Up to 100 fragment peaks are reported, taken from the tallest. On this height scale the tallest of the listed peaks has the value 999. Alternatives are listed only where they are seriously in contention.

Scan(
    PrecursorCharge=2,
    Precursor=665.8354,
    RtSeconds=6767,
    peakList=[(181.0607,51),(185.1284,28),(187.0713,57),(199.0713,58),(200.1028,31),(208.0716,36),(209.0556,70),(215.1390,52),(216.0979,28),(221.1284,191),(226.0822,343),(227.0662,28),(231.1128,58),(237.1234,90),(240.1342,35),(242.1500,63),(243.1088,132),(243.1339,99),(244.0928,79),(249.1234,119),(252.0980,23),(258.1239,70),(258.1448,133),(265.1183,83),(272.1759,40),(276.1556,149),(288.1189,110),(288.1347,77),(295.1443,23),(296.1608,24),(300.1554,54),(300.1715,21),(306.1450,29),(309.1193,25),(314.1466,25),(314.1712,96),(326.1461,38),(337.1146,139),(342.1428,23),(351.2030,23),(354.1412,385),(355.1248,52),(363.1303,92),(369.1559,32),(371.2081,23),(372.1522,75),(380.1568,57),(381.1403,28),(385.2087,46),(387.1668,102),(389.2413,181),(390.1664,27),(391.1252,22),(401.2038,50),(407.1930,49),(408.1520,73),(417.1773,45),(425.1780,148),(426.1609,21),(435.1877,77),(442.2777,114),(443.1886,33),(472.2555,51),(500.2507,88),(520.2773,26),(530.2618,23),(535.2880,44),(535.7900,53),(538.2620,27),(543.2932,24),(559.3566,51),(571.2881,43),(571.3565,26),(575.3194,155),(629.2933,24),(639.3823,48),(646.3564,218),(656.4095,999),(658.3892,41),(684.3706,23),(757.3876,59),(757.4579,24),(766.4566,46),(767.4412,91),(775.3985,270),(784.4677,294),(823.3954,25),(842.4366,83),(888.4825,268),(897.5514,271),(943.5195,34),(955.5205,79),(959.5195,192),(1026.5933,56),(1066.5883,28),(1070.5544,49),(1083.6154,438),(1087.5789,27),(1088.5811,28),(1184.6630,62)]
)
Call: ENQALEAWIEK
Confidence in the match: high
Mods: none; Elemental formula: C59H91N15O20; Mass error: -0.2 ppm; Cleavages seen: 8 of 10; From protein: Phosphomethylpyrimidine synthase (thiC, Q8KCH9); Taxon: Chlorobaculum tepidum; Residues the ladder does not order: E1-N2, E10-K11
Ion assignments: 216.0979 a2+, 226.0822 b2-H2O+, 227.0662 b2-NH3+, 244.0928 b2+, 258.1448 y2-H2O+, 276.1556 y2+, 296.1608 internal ALE-H2O, 314.1466 internal NQA, 314.1712 internal ALE, 354.1412 b3-H2O+, 355.1248 b3-NH3+, 369.1559 internal EAW-H2O, 371.2081 internal AWI, 372.1522 b3+, 385.2087 internal ALEA, 387.1668 internal EAW, 389.2413 y3+, 425.1780 b4-H2O+, 426.1609 b4-NH3+, 443.1886 b4+, 500.2507 internal LEAW, 535.2880 y9-H2O++, 535.7900 y9-H2O++ isotope, 538.2620 b5-H2O+, 575.3194 y4+, 646.3564 y5+, 757.3876 y6-H2O+, 775.3985 y6+, 888.4825 y7+, 959.5195 y8+, 1070.5544 y9-NH3+, 1087.5789 y9+, 1088.5811 y9+ isotope
Likely interfering peptide: FTGELQPGITLR (2+, m/z 666.37): 249.1234 b2+, 306.1450 b3+, 435.1877 b4+, 559.3566 y5+, 656.4095 y6+, 784.4677 y7+, 897.5514 y8+, 1026.5933 y9+, 1083.6154 y10+, 1184.6630 y11+

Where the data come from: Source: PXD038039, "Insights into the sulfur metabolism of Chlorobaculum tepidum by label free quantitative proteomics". The material is from Chlorobaculum tepidum TLS. Recorded for this sample: material: whole cell lysate; time: 20 hours post incubation. Peptides were produced with trypsin as the protease. Fragmentation | HCD.